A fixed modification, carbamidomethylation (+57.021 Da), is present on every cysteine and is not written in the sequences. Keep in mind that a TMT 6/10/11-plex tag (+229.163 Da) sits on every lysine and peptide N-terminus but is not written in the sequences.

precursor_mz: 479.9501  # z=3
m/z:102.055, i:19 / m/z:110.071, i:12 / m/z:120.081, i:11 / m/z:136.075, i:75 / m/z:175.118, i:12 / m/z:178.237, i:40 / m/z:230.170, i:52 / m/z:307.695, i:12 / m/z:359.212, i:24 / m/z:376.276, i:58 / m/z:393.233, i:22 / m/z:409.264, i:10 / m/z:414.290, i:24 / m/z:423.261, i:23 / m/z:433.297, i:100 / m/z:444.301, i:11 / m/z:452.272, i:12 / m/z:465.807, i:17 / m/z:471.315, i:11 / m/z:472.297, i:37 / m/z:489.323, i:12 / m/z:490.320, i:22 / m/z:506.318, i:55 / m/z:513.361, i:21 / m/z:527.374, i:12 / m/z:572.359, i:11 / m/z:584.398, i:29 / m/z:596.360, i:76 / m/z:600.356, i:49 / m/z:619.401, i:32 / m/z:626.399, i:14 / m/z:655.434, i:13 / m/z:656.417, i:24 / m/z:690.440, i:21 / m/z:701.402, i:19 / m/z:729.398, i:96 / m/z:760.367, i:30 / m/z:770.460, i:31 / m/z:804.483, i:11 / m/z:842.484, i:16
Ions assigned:
  376.28 y1
  433.30 y2
  596.36 y3
  359.21 b1
  472.30 b2
  600.36 b3
  729.40 b4
  842.48 b5
  444.30 a2
  572.36 a3
  701.40 a4
  102.06 immonium E
  136.08 immonium Y
  230.17 whole tag
Best candidate: EIQELYGK
Confidence: 99%
Monoisotopic mass: 1436.8281 Da | Mass error: +0.3 ppm | Bonds covered: 7 of 7 | Protein match: Matrilysin (MMP7, P55032) | Organism: Felis catus | Precursor neutral mass: 1436.828 Da | Stretches of unproven order: none

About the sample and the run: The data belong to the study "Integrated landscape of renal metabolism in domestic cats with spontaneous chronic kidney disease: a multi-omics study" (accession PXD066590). Sample source (organism): Felis catus. Conditions of this sample: material: kidney medulla. Protease: trypsin. The mass spectrometer was Orbitrap Fusion Lumos.